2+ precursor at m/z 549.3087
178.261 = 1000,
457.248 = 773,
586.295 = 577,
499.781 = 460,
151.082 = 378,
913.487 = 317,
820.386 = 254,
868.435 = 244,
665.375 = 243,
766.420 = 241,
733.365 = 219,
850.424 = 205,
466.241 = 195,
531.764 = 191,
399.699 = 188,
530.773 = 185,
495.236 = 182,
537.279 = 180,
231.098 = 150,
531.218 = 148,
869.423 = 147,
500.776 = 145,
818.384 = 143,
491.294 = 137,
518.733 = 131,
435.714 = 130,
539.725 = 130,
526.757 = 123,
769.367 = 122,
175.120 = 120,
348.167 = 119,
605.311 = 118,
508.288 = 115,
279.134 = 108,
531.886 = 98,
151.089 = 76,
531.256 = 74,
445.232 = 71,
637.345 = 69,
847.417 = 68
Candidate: AIFTKAYQR (prob. 0.99)
PTMs: none | Elemental formula: C51H80N14O13 | Theoretical neutral mass: 1096.6029 Da | Mass error: -0.1 ppm | Matched intensity: 24% | Bonds covered: 6 of 8 | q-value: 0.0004
Matched peaks: y1 = 175.120; y7^2 = 457.248; y3 = 466.241; y4 = 537.279; y5 = 665.375; y6 = 766.420; y7 = 913.487
Looks chimeric with: TEVNM(ox)ARVY, charge 2, m/z 549.77; its peaks: b2 = 231.098; y4 = 508.288; y6 = 769.367; b7 = 818.384; y7 = 868.435

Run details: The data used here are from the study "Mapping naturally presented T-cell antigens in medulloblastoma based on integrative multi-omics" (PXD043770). The sample is from Homo sapiens. Sample conditions: material: brain tumor tissue; clinical group: medulloblastoma; extract: HLA class I immunoprecipitation (W6/32). Keep in mind that nobody digested this sample with a protease before measuring it. Instrument: Orbitrap Fusion Lumos (fragmentation by CID).